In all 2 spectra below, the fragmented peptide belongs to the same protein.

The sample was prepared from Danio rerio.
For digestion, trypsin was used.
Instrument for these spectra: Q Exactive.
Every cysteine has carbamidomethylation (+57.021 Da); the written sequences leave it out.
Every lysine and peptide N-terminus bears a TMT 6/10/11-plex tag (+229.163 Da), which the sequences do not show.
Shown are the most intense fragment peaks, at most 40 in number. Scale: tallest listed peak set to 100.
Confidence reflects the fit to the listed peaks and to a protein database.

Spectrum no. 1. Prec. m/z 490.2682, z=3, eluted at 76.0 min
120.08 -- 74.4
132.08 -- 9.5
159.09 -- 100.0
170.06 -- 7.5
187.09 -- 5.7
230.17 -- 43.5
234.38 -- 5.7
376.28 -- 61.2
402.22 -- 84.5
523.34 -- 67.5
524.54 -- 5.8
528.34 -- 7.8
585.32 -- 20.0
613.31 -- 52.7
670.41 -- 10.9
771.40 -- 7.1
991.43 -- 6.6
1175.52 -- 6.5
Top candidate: GDPNWFFK (prob. 0.99)
Labelled peaks:
120.08 -- 74.4 = immonium F
132.08 -- 9.5 = unknown
159.09 -- 100.0 = immonium W
170.06 -- 7.5 = unknown
187.09 -- 5.7 = unknown
230.17 -- 43.5 = tag ion
234.38 -- 5.7 = unknown
376.28 -- 61.2 = y1+
402.22 -- 84.5 = b2+
523.34 -- 67.5 = y2+
524.54 -- 5.8 = unknown
528.34 -- 7.8 = unknown
585.32 -- 20.0 = a4+
613.31 -- 52.7 = b4+
670.41 -- 10.9 = y3+
771.40 -- 7.1 = unknown
991.43 -- 6.6 = unknown
1175.52 -- 6.5 = unknown

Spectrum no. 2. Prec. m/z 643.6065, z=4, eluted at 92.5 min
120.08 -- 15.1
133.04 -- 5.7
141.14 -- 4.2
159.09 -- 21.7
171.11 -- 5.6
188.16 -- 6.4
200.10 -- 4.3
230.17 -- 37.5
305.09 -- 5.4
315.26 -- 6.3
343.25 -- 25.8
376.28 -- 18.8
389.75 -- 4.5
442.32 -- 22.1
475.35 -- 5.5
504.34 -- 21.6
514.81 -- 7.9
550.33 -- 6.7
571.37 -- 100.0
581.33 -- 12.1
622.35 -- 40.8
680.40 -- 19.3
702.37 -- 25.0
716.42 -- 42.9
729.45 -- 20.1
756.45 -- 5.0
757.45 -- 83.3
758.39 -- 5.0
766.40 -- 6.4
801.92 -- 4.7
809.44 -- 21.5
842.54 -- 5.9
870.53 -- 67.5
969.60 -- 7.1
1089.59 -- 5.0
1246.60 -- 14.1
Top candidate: LVEWLVAQCGSAVGRPDAGK (prob. 0.99)
Labelled peaks:
120.08 -- 15.1 = unknown
133.04 -- 5.7 = immonium C(cam)
141.14 -- 4.2 = unknown
159.09 -- 21.7 = immonium W
171.11 -- 5.6 = internal VA
188.16 -- 6.4 = unknown
200.10 -- 4.3 = internal AQ
230.17 -- 37.5 = tag ion
305.09 -- 5.4 = internal CGS
315.26 -- 6.3 = a1+
343.25 -- 25.8 = b1+
376.28 -- 18.8 = y1+
389.75 -- 4.5 = unknown
442.32 -- 22.1 = b2+
475.35 -- 5.5 = unknown
504.34 -- 21.6 = y3+
514.81 -- 7.9 = y8++
550.33 -- 6.7 = y9++
571.37 -- 100.0 = b3+
581.33 -- 12.1 = unknown
622.35 -- 40.8 = y11++
680.40 -- 19.3 = unknown
702.37 -- 25.0 = y12++
716.42 -- 42.9 = y5+
729.45 -- 20.1 = a4+
756.45 -- 5.0 = unknown
757.45 -- 83.3 = b4+
758.39 -- 5.0 = unknown
766.40 -- 6.4 = y13++
801.92 -- 4.7 = y14++
809.44 -- 21.5 = unknown
842.54 -- 5.9 = a5+
870.53 -- 67.5 = b5+
969.60 -- 7.1 = b6+
1089.59 -- 5.0 = unknown
1246.60 -- 14.1 = unknown

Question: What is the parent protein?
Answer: Transgelin (tagln, A0A8M9QHD6).

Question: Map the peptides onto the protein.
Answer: LVEWLVAQCGSAVGRPDAGK (37-56), GDPNWFFK (151-158).

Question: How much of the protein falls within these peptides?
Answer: 28/206 residues (14%).